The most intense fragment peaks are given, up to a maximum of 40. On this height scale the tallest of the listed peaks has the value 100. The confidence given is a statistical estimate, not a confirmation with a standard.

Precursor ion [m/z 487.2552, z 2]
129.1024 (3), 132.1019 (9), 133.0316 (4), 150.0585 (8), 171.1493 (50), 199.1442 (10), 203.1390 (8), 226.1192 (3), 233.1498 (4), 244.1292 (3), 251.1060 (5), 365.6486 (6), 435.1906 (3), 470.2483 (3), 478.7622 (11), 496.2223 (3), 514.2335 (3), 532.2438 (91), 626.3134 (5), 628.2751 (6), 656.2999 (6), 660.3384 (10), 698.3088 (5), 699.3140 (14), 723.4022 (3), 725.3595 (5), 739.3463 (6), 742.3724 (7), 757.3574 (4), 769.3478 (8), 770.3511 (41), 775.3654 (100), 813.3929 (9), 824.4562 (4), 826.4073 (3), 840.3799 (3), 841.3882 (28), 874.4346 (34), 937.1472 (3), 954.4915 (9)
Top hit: VVDKPPSTM
Confidence: 0.99
Molecular formula: C42H72N10O14S | Calculated mass: 972.4950 Da | Mass error: +0.9 ppm | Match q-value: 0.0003 | Organism: Homo sapiens | Neutral mass: 972.496 Da | Residues whose order the peaks leave open: P6-S7
Fragment assignments:
150.0585  y1
251.1060  y2
435.1906  y4
532.2438  y5
660.3384  y6
775.3654  y7
874.4346  y8
199.1442  b2
723.4022  b7
824.4562  b8
514.2335  y5-H2O
757.3574  y7-H2O
171.1493  a2
244.1292  internal DK

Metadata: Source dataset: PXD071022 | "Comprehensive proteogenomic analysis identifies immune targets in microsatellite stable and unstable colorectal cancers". The specimen is from Homo sapiens. Recorded for this sample: material: primary tumor tissue (rectum); clinical group: rectum adenocarcinoma; extract: HLA class I peptides (W6/32 immunoprecipitation). These are peptides measured without any protease digest. The instrument was Orbitrap Ascend.